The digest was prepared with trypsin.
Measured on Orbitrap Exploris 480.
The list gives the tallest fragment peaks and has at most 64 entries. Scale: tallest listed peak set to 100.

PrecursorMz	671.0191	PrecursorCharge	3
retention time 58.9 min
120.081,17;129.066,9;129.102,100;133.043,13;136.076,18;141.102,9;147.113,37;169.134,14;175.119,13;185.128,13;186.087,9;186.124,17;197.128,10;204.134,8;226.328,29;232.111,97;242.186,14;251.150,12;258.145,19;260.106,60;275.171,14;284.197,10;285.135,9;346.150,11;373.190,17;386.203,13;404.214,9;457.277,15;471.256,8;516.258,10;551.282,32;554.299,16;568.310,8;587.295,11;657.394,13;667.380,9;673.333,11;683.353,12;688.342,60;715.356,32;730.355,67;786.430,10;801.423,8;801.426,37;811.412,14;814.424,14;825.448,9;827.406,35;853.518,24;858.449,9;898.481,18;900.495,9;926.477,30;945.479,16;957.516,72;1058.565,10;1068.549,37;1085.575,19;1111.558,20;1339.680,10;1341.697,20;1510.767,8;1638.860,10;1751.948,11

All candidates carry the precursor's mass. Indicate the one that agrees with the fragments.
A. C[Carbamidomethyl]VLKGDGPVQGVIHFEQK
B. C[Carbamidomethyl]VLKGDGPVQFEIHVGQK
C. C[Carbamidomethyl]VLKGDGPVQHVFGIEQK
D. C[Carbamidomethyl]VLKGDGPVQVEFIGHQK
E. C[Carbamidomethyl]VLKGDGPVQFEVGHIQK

C[Carbamidomethyl]VLKGDGPVQGVIHFEQK, labeled A. Matching b and y ions: 19 for A, 15 for B, 15 for C, 16 for D and 15 for E.

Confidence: high
Peak labels: 147.113 (y1), 275.171 (y2), 404.214 (y3), 551.282 (y4), 688.342 (y5), 801.426 (y6), 900.495 (y7), 957.516 (y8), 1085.575 (y9), 1510.767 (y14), 1638.860 (y15), 1751.948 (y16), 260.106 (b2), 373.190 (b3), 673.333 (b6), 730.355 (b7), 827.406 (b8), 926.477 (b9), 1111.558 (b11), 129.102 (y1-H2O), 258.145 (y2-NH3), 386.203 (y3-H2O), 1068.549 (y9-NH3), 133.043 (a1), 232.111 (a2), 898.481 (a9), 169.134 (int. PV-CO), 186.087 (int. QG), 186.124 (int. KG), 197.128 (int. PV), 242.186 (int. LK), 251.150 (int. IH), 285.135 (int. HF), 120.081 (imm(F))